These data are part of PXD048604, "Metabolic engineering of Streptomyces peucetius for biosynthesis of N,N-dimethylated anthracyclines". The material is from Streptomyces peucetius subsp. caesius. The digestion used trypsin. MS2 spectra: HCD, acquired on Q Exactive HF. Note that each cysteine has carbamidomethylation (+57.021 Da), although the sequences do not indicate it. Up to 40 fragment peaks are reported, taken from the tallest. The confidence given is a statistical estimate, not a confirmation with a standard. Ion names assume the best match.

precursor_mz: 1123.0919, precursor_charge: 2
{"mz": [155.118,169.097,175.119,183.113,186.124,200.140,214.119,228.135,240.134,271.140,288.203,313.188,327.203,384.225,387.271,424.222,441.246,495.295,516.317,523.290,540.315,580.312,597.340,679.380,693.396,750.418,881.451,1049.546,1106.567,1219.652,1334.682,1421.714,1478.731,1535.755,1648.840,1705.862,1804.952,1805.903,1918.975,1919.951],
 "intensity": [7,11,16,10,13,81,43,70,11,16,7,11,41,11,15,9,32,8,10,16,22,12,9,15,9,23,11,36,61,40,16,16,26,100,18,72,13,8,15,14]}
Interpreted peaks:
| m/z | ion |
|---|---|
| 169.10 | PA internal |
| 175.12 | y1 |
| 186.12 | VN-CO internal |
| 200.14 | a2 |
| 214.12 | VN internal |
| 228.14 | b2 |
| 271.14 | NVG internal |
| 288.20 | y2 |
| 313.19 | VNV internal |
| 327.20 | b3 |
| 384.23 | NVGI internal |
| 387.27 | y3 |
| 424.22 | b4-NH3 |
| 441.25 | b4 |
| 516.32 | y4 |
| 523.29 | b5-NH3 |
| 540.32 | b5 |
| 580.31 | b6-NH3 |
| 597.34 | b6 |
| 679.38 | y5 |
| 693.40 | b7-NH3 |
| 750.42 | y6 |
| 881.45 | y7 |
| 1049.55 | y9 |
| 1106.57 | y10 |
| 1219.65 | y11 |
| 1334.68 | y12 |
| 1421.71 | y13 |
| 1478.73 | y14 |
| 1535.76 | y15 |
| 1648.84 | y16 |
| 1705.86 | y17 |
| 1918.98 | y19 |
Peptide matches:
1) NIVNVGIGGSDLGPAMAYEVLR	0.99
Precursor mass error: +5.3 ppm | Explained intensity: 93% | Bonds covered: 19 of 21 | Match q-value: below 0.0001 | Observed mass: 2244.169 Da | Order not shown by the fragments: N1-I2, P14-A15